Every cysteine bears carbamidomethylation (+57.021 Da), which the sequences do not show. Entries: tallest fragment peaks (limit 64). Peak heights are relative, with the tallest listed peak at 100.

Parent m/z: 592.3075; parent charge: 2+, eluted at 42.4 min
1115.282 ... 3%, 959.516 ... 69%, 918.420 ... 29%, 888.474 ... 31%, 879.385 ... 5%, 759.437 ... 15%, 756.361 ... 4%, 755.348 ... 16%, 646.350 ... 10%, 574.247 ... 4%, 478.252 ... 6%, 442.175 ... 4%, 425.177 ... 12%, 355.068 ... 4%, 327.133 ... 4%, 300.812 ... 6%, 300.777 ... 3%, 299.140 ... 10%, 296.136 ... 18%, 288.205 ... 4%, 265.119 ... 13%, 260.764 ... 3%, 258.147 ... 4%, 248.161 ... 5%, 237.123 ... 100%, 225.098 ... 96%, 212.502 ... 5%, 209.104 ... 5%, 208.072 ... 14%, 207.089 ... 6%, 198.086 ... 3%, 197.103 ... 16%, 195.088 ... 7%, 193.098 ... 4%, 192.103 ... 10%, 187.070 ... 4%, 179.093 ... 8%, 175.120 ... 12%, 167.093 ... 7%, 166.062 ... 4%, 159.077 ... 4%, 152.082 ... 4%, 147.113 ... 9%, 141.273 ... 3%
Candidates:
* SHAELTEQIR (prob. 99%)
Modified residues: none
Share of listed intensity explained: 49%
Cleavages seen: 6 of 9
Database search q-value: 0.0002
From protein: MIA SH3 domain ER export factor 3 (Mia3, A0ABK0LMS4)
Position in protein: 1439-1448
Protein's organism: Rattus norvegicus
Stretches of unproven order: S1-H2, T6-Q8
Fragment assignments: 175.120 [y1] | 197.103 [a2] | 207.089 [b2-H2O] | 209.104 [internal HA] | 225.098 [b2] | 288.205 [y2] | 296.136 [b3] | 425.177 [b4] | 646.350 [y5] | 759.437 [y6] | 879.385 [b8-NH3] | 888.474 [y7] | 959.516 [y8]

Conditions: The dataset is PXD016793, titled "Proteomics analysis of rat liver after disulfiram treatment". The biological source of the sample is Rattus norvegicus. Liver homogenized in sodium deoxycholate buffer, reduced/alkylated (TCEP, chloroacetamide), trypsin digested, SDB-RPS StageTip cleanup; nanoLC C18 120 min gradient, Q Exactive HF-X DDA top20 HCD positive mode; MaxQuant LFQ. The sample: strain: Sprague-Dawley; material: liver; treatment: disulfiram; dose: 100 mg/kg body weight; medium: standard diet; time: 12 weeks. Enzymatic digestion was performed using trypsin. Peptide fragmentation: HCD.